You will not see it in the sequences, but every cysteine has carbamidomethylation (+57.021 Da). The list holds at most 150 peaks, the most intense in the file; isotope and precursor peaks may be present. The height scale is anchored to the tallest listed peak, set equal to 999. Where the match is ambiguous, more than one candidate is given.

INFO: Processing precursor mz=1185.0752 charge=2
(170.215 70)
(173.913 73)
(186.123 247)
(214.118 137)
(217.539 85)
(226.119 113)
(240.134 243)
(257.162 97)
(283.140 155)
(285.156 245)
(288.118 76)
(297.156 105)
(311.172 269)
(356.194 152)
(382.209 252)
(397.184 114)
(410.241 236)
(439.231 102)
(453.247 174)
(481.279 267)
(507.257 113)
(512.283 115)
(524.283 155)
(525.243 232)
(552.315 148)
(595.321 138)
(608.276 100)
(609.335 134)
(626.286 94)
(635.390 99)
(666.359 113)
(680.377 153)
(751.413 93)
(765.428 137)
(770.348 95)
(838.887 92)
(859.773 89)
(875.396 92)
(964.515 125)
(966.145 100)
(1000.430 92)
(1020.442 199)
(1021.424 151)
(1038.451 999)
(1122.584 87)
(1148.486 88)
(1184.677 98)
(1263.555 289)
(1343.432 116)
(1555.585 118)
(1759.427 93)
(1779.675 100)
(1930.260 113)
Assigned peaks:
- y10+, 1038.451
- y12+, 1263.555
- internal AAPA, 311.172
- internal PAAAVA, 481.279
- a2+, 186.123
- b3+, 285.156
- internal AAP, 240.134
- internal PAAAV, 410.241
- internal PGQNQ, 525.243
- y10-H2O+, 1020.442
- b5+, 453.247
- b6+, 524.283
- internal QPG, 283.140
- b4+, 356.194
- y10-NH3+, 1021.424
- b7+, 595.321
- b9+, 765.428
- b2+, 214.118
- b12+, 964.515
- internal PGQN, 397.184
- b6-NH3+, 507.257
- b8+, 666.359
- internal PQ, 226.119
- internal APQ, 297.156
- a3+, 257.162
- internal PGQNQT, 626.286
Peptide call: NVAAPAAAVAGAAAPQPGQNQTGSSY
Chance of being right: 0.90
Chemical formula: C100H157N31O36; Precursor mass error: -2.1 ppm; Bond coverage: 11 of 25; Measured neutral mass: 2368.136 Da; Peptide ends: one end was not made by the enzyme; Order taken from the database: N1-V2, A10-A12, P15-Q16, P17-Y26

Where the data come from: Taxon: Caenorhabditis elegans. The proteins were cleaved with chymotrypsin.